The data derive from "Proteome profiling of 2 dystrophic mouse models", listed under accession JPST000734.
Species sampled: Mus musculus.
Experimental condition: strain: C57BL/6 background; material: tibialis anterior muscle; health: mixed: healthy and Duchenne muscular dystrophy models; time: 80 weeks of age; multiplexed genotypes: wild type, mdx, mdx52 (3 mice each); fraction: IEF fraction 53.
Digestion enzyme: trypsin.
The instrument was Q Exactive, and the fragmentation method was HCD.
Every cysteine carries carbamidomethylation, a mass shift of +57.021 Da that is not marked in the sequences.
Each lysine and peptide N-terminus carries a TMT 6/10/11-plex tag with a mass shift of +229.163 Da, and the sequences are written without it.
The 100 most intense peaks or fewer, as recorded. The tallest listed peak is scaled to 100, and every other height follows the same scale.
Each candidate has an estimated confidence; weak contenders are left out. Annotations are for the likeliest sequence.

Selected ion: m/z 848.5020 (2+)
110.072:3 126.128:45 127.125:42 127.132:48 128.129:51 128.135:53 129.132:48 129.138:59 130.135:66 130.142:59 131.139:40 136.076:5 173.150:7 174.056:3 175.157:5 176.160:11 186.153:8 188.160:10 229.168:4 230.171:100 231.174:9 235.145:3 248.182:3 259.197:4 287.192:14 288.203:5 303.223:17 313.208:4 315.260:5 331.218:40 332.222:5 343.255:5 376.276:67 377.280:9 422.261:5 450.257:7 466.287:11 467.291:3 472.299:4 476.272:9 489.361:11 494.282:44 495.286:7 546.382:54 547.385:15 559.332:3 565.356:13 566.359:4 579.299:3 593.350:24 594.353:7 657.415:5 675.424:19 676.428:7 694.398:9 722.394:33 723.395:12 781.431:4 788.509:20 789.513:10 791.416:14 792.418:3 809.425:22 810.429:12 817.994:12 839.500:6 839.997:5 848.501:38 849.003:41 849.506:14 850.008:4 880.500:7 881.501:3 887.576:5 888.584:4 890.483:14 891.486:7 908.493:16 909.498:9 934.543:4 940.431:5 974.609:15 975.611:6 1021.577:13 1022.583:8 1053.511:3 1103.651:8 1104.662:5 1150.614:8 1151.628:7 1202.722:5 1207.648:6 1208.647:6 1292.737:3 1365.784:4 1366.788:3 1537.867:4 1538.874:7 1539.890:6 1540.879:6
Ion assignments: 230.171 intact tag | 376.276 y1 | 130.135 tag reporter | 130.142 tag reporter | 129.138 tag reporter | 546.382 y3 | 128.135 tag reporter | 128.129 tag reporter | 127.132 tag reporter | 129.132 tag reporter | 126.128 tag reporter | 494.282 b2 | 127.125 tag reporter | 849.003 precursor^2 isotope | 131.139 tag reporter | 331.218 b1 | 848.501 precursor^2 | 722.394 b4 | 593.350 b3 | 809.425 b5 | 788.509 y5 | 675.424 y4 | 303.223 a1 | 908.493 b6 | 974.609 y7 | 547.385 y3 isotope | 849.506 precursor^2 2nd isotope | 890.483 b6-18 | 791.416 b5-18 | 1021.577 b7 | 565.356 a3 | 723.395 b4 isotope | 810.429 b5 isotope | 489.361 y2 | 466.287 a2 | 789.513 y5 isotope | 694.398 a4 | 909.498 b6 isotope | 231.174 intact tag isotope | 476.272 b2-18 | 377.280 y1 isotope | 1150.614 b8 | 1103.651 y8 | 1022.583 b7 isotope | 495.286 b2 isotope | 676.428 y4 isotope | 594.353 b3 isotope | 891.486 b6-18 isotope | 880.500 a6 | 975.611 y7 isotope | 1208.647 b9 isotope | 1207.648 b9 | 839.500 precursor-18^2 | 332.222 b1 isotope | 887.576 y6 | 1104.662 y8 isotope | 136.076 imm. Y | 839.997 precursor-18^2 isotope | 1202.722 y9 | 657.415 y4-18 | 888.584 y6 isotope | 850.008 precursor^2 3rd isotope | 566.359 a3 isotope | 781.431 a5 | 1365.784 y10 | 881.501 a6 isotope | 1366.788 y10 isotope | 467.291 a2 isotope | 792.418 b5-18 isotope
Best hit: TYVESVLEGIK (high)
PTMs: only the fixed ones | Formula: C72[13C]8H132N14[15N]2O23 | Precursor error: +2.0 ppm | Share of listed intensity explained: 89% | Backbone bonds with an ion: 10 of 10 | Protein match: N6-Methyl-AMP deaminase (Mapda, Q80SY6) | Species: Mus musculus | Residues the ladder does not order: none